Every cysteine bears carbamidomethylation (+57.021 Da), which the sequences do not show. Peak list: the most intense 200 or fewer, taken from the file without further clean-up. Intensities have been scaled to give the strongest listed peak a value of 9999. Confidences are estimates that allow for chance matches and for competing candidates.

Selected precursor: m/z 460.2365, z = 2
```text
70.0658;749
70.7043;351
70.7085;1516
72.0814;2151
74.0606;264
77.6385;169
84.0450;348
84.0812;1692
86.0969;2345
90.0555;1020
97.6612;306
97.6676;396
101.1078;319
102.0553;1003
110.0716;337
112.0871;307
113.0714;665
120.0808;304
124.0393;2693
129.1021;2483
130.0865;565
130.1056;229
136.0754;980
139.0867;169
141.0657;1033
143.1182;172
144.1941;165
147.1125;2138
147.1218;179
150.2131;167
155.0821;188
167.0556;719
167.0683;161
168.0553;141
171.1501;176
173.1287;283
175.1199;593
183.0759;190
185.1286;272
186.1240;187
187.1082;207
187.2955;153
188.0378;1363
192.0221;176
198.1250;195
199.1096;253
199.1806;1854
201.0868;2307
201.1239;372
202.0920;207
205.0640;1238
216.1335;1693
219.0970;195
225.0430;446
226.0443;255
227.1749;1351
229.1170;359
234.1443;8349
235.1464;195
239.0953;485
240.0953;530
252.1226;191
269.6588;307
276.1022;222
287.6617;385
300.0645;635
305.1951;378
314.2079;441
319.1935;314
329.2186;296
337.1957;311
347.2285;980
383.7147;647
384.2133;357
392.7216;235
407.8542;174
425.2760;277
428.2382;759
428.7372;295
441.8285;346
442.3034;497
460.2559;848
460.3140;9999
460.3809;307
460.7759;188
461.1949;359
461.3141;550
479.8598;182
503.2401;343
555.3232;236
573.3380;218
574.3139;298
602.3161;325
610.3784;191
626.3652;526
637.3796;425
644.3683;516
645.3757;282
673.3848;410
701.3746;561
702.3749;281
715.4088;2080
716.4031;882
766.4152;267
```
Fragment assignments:
72.0814	imm(V)
84.0450	imm(E-H2O)
90.0555	y1
102.0553	imm(E)
112.0871	imm(R-NH3)
141.0657	b2-CH4SO
201.0868	y2-H2O
202.0920	y2-H2O isotope
205.0640	b2
219.0970	y2
252.1226	b5++
276.1022	b3
428.2382	precursor-CH4SO++
428.7372	precursor-CH4SO++ isotope
503.2401	b5
555.3232	y5-H2O
573.3380	y5
574.3139	a6
602.3161	b6
626.3652	y6-H2O
637.3796	b7-CH4SO
644.3683	y6
645.3757	y6 isotope
673.3848	a7
701.3746	b7
702.3749	b7 isotope
715.4088	y7
766.4152	b8-CH4SO
Plausible peptides:
1. GM(ox)AARVVEA | very strong
Modified residues: oxidation on M2
Precursor mass error: -0.9 ppm
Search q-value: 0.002
Measured neutral mass: 918.458 Da

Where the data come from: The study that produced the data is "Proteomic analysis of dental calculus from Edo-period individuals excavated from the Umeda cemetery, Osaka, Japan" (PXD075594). Sample conditions: organism: Homo sapiens; material: dental calculus (archaeological). Protease: trypsin. Tandem mass spectra were obtained on Q Exactive Plus by means of HCD fragmentation.